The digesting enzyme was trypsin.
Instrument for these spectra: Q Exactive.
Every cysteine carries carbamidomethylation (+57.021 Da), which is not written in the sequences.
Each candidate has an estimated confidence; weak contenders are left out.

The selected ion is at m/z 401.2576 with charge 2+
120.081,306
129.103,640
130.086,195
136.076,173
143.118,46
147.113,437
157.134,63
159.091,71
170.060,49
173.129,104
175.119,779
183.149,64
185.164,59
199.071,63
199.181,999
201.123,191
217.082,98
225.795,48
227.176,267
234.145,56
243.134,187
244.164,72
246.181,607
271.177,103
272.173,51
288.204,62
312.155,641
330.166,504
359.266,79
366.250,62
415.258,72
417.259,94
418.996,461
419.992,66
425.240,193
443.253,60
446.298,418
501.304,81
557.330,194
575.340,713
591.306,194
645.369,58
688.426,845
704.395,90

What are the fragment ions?
147.113 y1 +K; 246.181 y2 +V; 359.266 y3 +I; 446.298 y4 +S; 575.340 y5 +E; 688.426 y6 +L; 227.176 b2 +IL; 443.253 b4 +ES; 129.103 y1-H2O; 130.086 y1-NH3; 557.330 y5-H2O; 425.240 b4-H2O; 199.181 a2; 415.258 a4; 173.129 int(SI-CO); 199.071 int(ES-H2O); 201.123 int(SI); 217.082 int(ES); 243.134 int(LE); 312.155 int(LES-H2O); 330.166 int(LES)

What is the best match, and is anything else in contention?
ILESIVK (very high, 99%)

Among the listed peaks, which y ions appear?
y1, y2, y3, y4, y5 and y6.

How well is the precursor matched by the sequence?
Compared with the calculated m/z (401.2577), the error amounts to -0.1 ppm.